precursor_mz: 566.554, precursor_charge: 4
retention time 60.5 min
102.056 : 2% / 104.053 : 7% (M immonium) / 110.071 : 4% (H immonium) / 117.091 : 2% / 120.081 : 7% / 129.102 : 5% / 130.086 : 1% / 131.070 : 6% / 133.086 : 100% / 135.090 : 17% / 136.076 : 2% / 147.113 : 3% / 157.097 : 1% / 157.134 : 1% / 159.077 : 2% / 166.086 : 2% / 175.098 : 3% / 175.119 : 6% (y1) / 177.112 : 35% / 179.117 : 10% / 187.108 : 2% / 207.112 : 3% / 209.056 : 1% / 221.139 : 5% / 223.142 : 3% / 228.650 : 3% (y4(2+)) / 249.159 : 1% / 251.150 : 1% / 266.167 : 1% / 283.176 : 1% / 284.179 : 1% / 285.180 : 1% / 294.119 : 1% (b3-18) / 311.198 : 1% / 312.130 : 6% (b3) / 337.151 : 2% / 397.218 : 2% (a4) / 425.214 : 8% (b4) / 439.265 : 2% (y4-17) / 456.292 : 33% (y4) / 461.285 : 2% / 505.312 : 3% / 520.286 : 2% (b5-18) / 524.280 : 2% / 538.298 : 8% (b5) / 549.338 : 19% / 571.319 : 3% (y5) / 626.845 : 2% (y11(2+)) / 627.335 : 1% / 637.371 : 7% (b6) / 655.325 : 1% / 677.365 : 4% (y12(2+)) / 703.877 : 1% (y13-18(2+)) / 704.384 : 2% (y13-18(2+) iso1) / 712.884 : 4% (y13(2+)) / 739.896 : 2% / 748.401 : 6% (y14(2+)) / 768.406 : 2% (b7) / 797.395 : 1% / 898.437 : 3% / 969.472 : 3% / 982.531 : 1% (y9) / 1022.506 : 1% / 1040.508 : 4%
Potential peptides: {"SSHLIVMAATNRPNSIDPALR": "99%"}
PTMs: none
Elemental formula: C96H163N31O30S
Neutral mass: 2262.187 Da
Order not fixed by the main ion series: S1-H3, N11-R12, P13-I16, P18-L20

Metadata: Material from Drosophila melanogaster was analysed. Proteins were cut into peptides with trypsin. Acquisition details: instrument Q Exactive, fragmentation HCD.